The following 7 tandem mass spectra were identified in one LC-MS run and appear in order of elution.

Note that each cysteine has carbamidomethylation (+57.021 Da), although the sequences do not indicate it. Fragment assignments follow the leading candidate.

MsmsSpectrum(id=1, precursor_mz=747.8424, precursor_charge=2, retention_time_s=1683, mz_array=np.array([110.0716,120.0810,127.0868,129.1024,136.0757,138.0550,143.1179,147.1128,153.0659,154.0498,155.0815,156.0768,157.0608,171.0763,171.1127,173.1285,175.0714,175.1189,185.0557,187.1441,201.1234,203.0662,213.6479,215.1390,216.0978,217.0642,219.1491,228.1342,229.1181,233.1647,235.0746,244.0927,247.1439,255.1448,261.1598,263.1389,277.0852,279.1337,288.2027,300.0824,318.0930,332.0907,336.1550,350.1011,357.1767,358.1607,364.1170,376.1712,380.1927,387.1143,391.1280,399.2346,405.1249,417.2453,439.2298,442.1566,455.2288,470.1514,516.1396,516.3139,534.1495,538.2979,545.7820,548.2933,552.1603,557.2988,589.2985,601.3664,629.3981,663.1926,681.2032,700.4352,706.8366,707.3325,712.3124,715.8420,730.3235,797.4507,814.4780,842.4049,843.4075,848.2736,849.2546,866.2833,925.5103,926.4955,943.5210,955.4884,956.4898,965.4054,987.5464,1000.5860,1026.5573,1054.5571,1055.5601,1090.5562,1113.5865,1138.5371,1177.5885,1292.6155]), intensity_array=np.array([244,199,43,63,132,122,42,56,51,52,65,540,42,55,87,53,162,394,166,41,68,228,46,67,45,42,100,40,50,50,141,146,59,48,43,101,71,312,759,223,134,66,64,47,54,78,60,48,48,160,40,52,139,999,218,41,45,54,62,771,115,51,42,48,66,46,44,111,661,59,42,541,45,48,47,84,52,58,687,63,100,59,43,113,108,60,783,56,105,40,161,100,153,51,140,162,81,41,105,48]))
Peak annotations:
175.1189	y1
288.2027	y2
417.2453	y3
516.3139	y4
629.3981	y5
700.4352	y6
814.4780	y7
943.5210	y8
1090.5562	y9
545.7820	y9^2+
1177.5885	y10
589.2985	y10^2+
1292.6155	y11
203.0662	b2
318.0930	b3
405.1249	b4
552.1603	b5
681.2032	b6
866.2833	b8
399.2346	y3-H2O
797.4507	y7-NH3
925.5103	y8-H2O
926.4955	y8-NH3
1026.5573	y9-CH4SO
1113.5865	y10-CH4SO
557.2988	y10-CH4SO^2+
185.0557	b2-H2O
300.0824	b3-H2O
387.1143	b4-H2O
534.1495	b5-H2O
663.1926	b6-H2O
848.2736	b8-H2O
849.2546	b8-NH3
175.0714	a2
715.8420	p-CH4SO^2+
201.1234	VE-CO internal
216.0978	EN-CO internal
217.0642	SM(ox)-H2O internal
229.1181	VE internal
235.0746	SM(ox) internal
244.0927	EN internal
277.0852	M(ox)E internal
332.0907	DSM(ox)-H2O internal
350.1011	DSM(ox) internal
364.1170	SM(ox)E internal
391.1280	M(ox)EN internal
First choice: DSDSM(ox)ENALVELR
Probability: 99%
Other candidates: n/a

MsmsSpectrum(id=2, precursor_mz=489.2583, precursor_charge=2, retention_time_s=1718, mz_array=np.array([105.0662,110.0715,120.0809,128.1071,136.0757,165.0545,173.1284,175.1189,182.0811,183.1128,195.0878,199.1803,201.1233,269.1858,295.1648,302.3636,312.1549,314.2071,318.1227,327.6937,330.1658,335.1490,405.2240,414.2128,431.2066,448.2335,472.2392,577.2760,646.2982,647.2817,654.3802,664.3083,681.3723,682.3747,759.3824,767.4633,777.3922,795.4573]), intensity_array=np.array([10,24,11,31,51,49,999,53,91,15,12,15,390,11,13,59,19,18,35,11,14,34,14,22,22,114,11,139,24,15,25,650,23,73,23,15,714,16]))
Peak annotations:
175.1189	y1
335.1490	y2
448.2335	y3
577.2760	y4
664.3083	y5
777.3922	y6
201.1233	b2
314.2071	b3
318.1227	y2-NH3
431.2066	y3-NH3
646.2982	y5-H2O
647.2817	y5-NH3
759.3824	y6-H2O
183.1128	b2-H2O
173.1284	a2
312.1549	ISE-H2O internal
330.1658	ISE internal
First choice: SIISELCR
Probability: 99%
Other candidates: n/a

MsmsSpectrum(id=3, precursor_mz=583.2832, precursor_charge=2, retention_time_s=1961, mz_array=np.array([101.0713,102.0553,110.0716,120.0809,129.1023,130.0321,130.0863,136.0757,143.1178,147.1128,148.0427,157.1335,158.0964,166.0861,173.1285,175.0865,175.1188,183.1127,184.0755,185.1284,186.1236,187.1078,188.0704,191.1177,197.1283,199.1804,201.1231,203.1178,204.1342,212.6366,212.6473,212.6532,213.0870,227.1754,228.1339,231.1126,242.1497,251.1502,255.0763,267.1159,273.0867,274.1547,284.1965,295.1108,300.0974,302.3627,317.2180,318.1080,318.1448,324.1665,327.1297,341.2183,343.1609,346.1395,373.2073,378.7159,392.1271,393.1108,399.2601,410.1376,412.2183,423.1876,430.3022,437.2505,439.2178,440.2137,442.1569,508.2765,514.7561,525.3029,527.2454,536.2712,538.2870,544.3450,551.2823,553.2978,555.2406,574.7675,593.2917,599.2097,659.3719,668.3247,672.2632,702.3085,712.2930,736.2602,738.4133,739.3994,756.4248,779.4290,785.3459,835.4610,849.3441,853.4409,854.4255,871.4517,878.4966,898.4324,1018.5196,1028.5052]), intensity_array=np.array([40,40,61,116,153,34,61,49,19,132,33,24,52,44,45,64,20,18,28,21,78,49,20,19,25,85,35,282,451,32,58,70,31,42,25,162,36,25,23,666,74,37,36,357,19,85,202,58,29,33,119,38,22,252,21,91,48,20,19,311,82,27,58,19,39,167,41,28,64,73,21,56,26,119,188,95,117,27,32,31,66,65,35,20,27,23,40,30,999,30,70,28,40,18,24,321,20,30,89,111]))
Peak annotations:
147.1128	y1
204.1342	y2
317.2180	y3
430.3022	y4
544.3450	y5
659.3719	y6
756.4248	y7
378.7159	y7^2+
871.4517	y8
1018.5196	y9
295.1108	b2
410.1376	b3
736.2602	b6
849.3441	b7
129.1023	y1-H2O
130.0863	y1-NH3
186.1236	y2-H2O
187.1078	y2-NH3
738.4133	y7-H2O
739.3994	y7-NH3
853.4409	y8-H2O
854.4255	y8-NH3
231.1126	b2-CH4SO
346.1395	b3-CH4SO
392.1271	b3-H2O
672.2632	b6-CH4SO
785.3459	b7-CH4SO
898.4324	b8-CH4SO
267.1159	a2
551.2823	p-CH4SO^2+
574.7675	p-NH3^2+
199.1804	LL-CO internal
213.0870	DP internal
227.1754	LL internal
228.1339	NL internal
284.1965	LLG internal
327.1297	PDN internal
341.2183	NLL internal
343.1609	DNL internal
440.2137	PDNL internal
442.1569	DPDN internal
553.2978	PDNLL internal
120.0809	F immonium
First choice: M(ox)FDPDNLLGK
Probability: 99%
Other candidates: n/a

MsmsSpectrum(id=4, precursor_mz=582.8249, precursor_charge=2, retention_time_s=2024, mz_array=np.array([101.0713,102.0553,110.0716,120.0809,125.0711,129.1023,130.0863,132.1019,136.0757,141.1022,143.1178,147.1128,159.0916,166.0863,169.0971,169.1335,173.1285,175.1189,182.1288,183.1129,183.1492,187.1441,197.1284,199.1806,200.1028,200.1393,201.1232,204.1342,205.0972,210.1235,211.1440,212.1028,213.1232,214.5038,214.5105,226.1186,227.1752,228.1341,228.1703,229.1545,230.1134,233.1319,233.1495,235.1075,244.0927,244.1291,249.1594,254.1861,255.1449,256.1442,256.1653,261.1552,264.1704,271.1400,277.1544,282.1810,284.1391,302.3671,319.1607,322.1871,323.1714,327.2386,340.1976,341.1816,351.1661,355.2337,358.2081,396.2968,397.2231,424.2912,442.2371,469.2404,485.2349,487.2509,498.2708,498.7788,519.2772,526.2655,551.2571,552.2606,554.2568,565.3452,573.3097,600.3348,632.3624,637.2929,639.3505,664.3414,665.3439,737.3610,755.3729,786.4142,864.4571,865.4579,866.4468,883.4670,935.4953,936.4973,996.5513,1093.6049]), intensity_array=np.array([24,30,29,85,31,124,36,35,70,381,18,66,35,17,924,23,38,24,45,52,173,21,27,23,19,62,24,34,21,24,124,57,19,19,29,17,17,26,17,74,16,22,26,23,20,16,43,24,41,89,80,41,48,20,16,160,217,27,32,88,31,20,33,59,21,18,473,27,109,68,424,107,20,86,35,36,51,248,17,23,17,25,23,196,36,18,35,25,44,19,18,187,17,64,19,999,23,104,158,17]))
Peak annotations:
147.1128	y1
261.1552	y2
358.2081	y3
487.2509	y4
600.3348	y5
786.4142	y6
883.4670	y7
442.2371	y7^2+
996.5513	y8
498.7788	y8^2+
1093.6049	y9
169.0971	b2
282.1810	b3
129.1023	y1-H2O
130.0863	y1-NH3
244.1291	y2-NH3
340.1976	y3-H2O
341.1816	y3-NH3
469.2404	y4-H2O
865.4579	y7-H2O
866.4468	y7-NH3
264.1704	b3-H2O
141.1022	a2
254.1861	a3
183.1492	PL-CO internal
211.1440	PL internal
212.1028	PN internal
256.1442	PW-CO internal
284.1391	PW internal
397.2231	LPW internal
526.2655	PWIE internal
737.3610	PWIEPN internal
102.0553	E immonium
159.0916	W immonium
First choice: APLPWIEPNK
Probability: 99%
Other candidates: n/a

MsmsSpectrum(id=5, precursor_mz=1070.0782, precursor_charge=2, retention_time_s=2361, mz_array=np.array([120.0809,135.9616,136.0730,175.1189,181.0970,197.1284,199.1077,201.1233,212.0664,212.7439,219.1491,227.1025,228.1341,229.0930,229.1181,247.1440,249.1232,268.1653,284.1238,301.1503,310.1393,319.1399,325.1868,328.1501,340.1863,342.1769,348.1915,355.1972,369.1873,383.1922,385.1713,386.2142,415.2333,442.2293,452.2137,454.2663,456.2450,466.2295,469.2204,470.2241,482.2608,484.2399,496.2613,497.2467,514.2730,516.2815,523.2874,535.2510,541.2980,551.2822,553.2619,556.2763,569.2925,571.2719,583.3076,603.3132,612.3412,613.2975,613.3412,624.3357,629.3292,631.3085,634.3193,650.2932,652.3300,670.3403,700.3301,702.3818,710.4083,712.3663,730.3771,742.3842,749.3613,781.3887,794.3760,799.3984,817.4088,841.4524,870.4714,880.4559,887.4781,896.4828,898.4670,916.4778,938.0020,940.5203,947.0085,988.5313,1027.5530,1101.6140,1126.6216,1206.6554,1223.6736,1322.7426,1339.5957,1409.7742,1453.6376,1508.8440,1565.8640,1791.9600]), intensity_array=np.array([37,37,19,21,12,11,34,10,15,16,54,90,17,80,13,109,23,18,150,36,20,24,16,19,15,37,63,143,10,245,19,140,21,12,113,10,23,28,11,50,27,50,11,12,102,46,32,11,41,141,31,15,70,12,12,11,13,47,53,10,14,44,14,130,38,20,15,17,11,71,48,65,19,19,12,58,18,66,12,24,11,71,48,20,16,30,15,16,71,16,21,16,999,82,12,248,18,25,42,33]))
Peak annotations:
175.1189	y1
386.2142	y3
514.2730	y4
613.3412	y5
742.3842	y6
841.4524	y7
940.5203	y8
1027.5530	y9
1126.6216	y10
1223.6736	y11
612.3412	y11^2+
1322.7426	y12
1409.7742	y13
1508.8440	y14
1565.8640	y15
1791.9600	y17
896.4828	y17^2+
947.0085	y18^2+
247.1440	b2
348.1915	b3
631.3085	b6
730.3771	b7
817.4088	b8
916.4778	b9
369.1873	y3-NH3
496.2613	y4-H2O
497.2467	y4-NH3
1206.6554	y11-NH3
887.4781	y17-H2O^2+
938.0020	y18-H2O^2+
556.2763	b5-H2O
613.2975	b6-H2O
712.3663	b7-H2O
799.3984	b8-H2O
898.4670	b9-H2O
219.1491	a2
603.3132	a6
702.3818	a7
181.0970	TP-H2O internal
197.1284	VP internal
199.1077	TP internal
201.1233	VE-CO internal
227.1025	PE internal
228.1341	VQ internal
229.1181	VE internal
249.1232	FT internal
284.1238	PEG internal
310.1393	TPE-H2O internal
325.1868	VQP internal
328.1501	TPE internal
383.1922	PEGV internal
385.1713	TPEG internal
456.2450	VEVQ internal
470.2241	PEGVS internal
569.2925	PEGVSV internal
120.0809	F immonium
First choice: VFTPEGVSVPVSVVEVQPNR
Probability: 99%
Other candidates: n/a

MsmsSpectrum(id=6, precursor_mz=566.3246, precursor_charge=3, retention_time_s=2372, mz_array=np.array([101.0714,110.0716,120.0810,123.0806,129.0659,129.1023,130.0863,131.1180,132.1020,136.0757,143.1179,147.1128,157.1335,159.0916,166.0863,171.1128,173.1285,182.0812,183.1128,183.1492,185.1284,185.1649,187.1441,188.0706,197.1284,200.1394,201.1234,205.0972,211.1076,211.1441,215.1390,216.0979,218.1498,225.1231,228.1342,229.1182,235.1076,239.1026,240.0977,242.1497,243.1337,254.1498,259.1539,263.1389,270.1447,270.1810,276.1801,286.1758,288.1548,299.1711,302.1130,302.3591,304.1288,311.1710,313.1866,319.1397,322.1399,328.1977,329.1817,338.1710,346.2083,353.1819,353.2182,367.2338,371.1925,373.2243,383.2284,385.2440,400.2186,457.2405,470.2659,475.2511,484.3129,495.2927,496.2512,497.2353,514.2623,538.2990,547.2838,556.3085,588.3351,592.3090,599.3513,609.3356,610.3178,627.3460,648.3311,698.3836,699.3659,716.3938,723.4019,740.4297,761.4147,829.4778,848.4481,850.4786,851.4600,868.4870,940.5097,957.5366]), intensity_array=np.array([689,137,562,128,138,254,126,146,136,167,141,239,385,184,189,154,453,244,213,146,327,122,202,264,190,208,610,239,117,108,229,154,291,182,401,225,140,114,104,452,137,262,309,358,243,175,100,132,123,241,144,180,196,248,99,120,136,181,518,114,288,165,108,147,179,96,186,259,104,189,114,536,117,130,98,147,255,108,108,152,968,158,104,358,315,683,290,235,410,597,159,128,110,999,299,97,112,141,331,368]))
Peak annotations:
147.1128	y1
218.1498	y2
346.2083	y3
475.2511	y4
588.3351	y5
716.3938	y6
829.4778	y7
957.5366	y8
228.1342	b2
329.1817	b3
556.3085	b5
627.3460	b6
740.4297	b7
868.4870	b8
129.1023	y1-H2O
130.0863	y1-NH3
201.1234	y2-NH3
328.1977	y3-H2O
457.2405	y4-H2O
698.3836	y6-H2O
699.3659	y6-NH3
940.5097	y8-NH3
470.2659	y8-H2O^2+
211.1076	b2-NH3
311.1710	b3-H2O
538.2990	b5-H2O
609.3356	b6-H2O
610.3178	b6-NH3
723.4019	b7-NH3
850.4786	b8-H2O
851.4600	b8-NH3
200.1394	a2
599.3513	a6
157.1335	AL-CO internal
185.1284	AL internal
187.1441	TL-CO internal
197.1284	TL-H2O internal
215.1390	TL internal
216.0979	NT internal
225.1231	LE-H2O internal
242.1497	LQ internal
243.1337	LE internal
299.1711	LNA internal
313.1866	ALQ internal
353.1819	QLE-H2O internal
371.1925	QLE internal
400.2186	TLNA internal
101.0714	Q immonium
First choice: INTLNALQLQLEQAK
Probability: 99%
Other candidates: n/a

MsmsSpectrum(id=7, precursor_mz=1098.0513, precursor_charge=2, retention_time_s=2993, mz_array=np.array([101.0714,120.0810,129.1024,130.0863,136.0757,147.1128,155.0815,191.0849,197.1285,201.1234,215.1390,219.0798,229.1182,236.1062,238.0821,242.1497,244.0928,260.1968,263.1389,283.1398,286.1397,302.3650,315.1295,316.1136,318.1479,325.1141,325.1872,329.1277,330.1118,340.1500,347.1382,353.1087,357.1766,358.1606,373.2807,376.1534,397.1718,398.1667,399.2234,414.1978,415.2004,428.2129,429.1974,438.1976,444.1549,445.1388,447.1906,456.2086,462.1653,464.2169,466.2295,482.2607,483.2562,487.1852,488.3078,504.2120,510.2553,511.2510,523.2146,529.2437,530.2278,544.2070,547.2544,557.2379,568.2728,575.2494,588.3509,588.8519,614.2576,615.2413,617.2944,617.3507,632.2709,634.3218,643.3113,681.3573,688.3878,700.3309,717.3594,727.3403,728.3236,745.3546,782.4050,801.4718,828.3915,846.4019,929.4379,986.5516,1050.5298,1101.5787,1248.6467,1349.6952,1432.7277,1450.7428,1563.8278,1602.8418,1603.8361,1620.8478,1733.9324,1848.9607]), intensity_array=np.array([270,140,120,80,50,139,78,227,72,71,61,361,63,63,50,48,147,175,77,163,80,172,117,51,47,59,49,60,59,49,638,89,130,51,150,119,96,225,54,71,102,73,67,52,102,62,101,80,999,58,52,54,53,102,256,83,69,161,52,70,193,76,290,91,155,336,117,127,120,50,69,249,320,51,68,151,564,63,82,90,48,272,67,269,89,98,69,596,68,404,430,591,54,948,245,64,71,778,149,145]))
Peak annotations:
147.1128	y1
260.1968	y2
373.2807	y3
488.3078	y4
617.3507	y5
688.3878	y6
801.4718	y7
986.5516	y9
1101.5787	y10
1248.6467	y11
1349.6952	y12
1450.7428	y13
1563.8278	y14
1620.8478	y15
1733.9324	y16
1848.9607	y17
219.0798	b2
347.1382	b3
462.1653	b4
575.2494	b5
632.2709	b6
745.3546	b7
846.4019	b8
129.1024	y1-H2O
130.0863	y1-NH3
1432.7277	y13-H2O
717.3594	y13-NH3^2+
1602.8418	y15-H2O
155.0815	b2-CH4SO
283.1398	b3-CH4SO
329.1277	b3-H2O
330.1118	b3-NH3
398.1667	b4-CH4SO
444.1549	b4-H2O
445.1388	b4-NH3
511.2510	b5-CH4SO
557.2379	b5-H2O
568.2728	b6-CH4SO
614.2576	b6-H2O
615.2413	b6-NH3
681.3573	b7-CH4SO
727.3403	b7-H2O
728.3236	b7-NH3
782.4050	b8-CH4SO
828.3915	b8-H2O
929.4379	b9-H2O
191.0849	a2
547.2544	a5
197.1285	LT-H2O internal
201.1234	DL-CO internal
215.1390	LT internal
229.1182	DL internal
242.1497	QI internal
244.0928	QD internal
286.1397	DLG internal
315.1295	AQD internal
316.1136	AED internal
340.1500	EDL-H2O internal
357.1766	QDL internal
358.1606	EDL internal
399.2234	DLGL internal
414.1978	QDLG internal
428.2129	AQDL internal
429.1974	IAED internal
101.0714	Q immonium
120.0810	F immonium
1603.8361	y15-H2O 13C
First choice: M(ox)AQDLGLTTFDGQIAEDLLK
Probability: 99%
Other candidates: n/a

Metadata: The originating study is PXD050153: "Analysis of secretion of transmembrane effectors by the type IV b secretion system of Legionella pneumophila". This one is from Legionella pneumophila. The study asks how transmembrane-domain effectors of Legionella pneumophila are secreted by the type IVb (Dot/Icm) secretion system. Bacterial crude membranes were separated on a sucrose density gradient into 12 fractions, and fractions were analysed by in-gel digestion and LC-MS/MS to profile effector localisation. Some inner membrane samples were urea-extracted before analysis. Proteolytic enzyme: trypsin. How were the spectra acquired? On Q Exactive, using HCD.